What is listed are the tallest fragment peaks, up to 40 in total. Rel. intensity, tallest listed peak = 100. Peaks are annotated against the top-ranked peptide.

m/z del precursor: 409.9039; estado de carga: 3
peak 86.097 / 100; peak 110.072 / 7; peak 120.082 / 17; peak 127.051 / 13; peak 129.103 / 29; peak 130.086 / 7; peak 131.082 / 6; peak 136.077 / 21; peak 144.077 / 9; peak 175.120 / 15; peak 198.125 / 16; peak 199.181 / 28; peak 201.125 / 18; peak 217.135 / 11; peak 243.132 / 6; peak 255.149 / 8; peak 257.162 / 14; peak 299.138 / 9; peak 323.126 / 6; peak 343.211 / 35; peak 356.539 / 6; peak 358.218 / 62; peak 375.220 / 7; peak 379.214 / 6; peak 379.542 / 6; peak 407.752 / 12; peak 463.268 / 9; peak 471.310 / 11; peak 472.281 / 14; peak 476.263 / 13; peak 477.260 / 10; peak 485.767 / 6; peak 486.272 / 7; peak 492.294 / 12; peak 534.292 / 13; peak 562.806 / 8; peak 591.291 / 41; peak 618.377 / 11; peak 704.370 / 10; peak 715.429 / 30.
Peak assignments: 175.120 is y1, 343.211 is y3, 471.310 is y4, 618.377 is y5, 715.429 is y6, 358.218 is y6(2+), 407.752 is y7(2+), 463.268 is y8-18(2+), 144.077 is a1, 257.162 is a2, 86.097 is Imm-L/I, 120.082 is Imm-F
Sequence: [Carbamidomethyl]-NIEVPFKPAR (prob. 70%)
Neutral mass: 1226.690 Da

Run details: Source species: Homo sapiens. Recorded for this sample: material: kidney biopsy, formalin-fixed paraffin-embedded; clinical group: focal segmental glomerulosclerosis (children). The proteins were cleaved with trypsin. Acquisition: HCD on Q Exactive HF.